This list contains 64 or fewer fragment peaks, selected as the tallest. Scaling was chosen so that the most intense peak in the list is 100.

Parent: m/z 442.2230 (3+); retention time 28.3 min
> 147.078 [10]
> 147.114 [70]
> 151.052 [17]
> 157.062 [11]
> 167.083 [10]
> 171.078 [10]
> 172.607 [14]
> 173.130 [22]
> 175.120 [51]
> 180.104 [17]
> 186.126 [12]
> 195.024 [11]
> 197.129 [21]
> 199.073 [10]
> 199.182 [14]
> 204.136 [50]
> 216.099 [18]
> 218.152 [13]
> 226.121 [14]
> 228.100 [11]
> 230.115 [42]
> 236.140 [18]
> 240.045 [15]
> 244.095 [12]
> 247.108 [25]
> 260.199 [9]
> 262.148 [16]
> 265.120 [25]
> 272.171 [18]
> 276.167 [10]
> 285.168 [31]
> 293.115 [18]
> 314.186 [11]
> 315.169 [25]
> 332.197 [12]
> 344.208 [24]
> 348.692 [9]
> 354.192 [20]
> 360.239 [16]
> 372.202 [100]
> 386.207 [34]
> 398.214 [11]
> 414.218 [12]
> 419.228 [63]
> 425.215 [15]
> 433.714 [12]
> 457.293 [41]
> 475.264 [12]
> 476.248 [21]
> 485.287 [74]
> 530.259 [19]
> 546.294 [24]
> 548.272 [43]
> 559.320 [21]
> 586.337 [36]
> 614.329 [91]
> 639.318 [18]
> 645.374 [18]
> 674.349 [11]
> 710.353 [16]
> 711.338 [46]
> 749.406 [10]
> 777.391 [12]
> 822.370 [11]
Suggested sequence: RQSLEYESQGK [almost certain]
Modifications: none
Elemental formula: C55H89N17O21
Mass error: +4.0 ppm
Intensity explained: 56%
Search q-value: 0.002
Observed mass: 1323.647 Da
Stretches of unproven order: R1-Q2
Peak identities: 372.202 (b3), 614.329 (b5), 485.287 (b4), 147.114 (y1), 419.228 (y4), 204.136 (y2), 711.338 (y6), 548.272 (y5), 457.293 (a4), 586.337 (a5), 285.168 (b2), 315.169 (y3-NH3), 265.120 (int(EY-CO)), 344.208 (a3), 354.192 (b3-H2O), 530.259 (y5-H2O), 216.099 (int(QS)), 293.115 (int(EY)), 186.126 (y2-H2O), 332.197 (y3), 777.391 (b6), 822.370 (y7-H2O), 314.186 (y3-H2O)

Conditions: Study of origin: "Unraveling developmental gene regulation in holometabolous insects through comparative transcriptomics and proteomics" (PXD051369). This one is from Bombyx mori. The sample: material: whole animal; time: egg, freshly laid (white); stage: egg. For digestion, trypsin was used. Mass spectrometer Orbitrap Exploris 480, fragmentation HCD.